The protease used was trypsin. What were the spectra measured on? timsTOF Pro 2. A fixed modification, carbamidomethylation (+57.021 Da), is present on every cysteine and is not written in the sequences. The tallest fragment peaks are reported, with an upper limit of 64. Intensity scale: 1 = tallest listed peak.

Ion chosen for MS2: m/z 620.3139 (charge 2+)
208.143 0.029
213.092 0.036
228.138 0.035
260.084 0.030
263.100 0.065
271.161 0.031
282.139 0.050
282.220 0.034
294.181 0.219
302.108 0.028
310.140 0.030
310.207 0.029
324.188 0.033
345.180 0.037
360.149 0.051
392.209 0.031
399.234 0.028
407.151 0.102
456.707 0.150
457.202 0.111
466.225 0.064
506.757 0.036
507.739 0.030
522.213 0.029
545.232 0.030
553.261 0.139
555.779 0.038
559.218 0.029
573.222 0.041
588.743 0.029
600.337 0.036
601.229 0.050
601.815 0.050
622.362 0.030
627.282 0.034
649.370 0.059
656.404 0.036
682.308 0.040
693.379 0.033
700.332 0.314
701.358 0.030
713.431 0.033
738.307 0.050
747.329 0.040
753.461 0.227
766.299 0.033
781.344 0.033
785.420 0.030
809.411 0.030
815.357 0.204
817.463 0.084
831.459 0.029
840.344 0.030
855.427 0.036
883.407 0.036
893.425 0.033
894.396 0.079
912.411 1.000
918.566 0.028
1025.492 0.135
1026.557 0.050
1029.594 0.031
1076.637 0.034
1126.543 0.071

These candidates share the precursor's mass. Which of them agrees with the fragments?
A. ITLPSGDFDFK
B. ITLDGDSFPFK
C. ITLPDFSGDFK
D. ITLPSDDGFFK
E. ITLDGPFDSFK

Answer: C (ITLPDFSGDFK).

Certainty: very strong, 99%
Marked peaks: 912.411 y8 | 700.332 y6 | 294.181 y2 | 815.357 y7 | 456.707 y8++ | 553.261 y5 | 1025.492 y9 | 894.396 y8-H2O | 1126.543 y10 | 263.100 internal DF | 466.225 y4 | 310.207 b3-H2O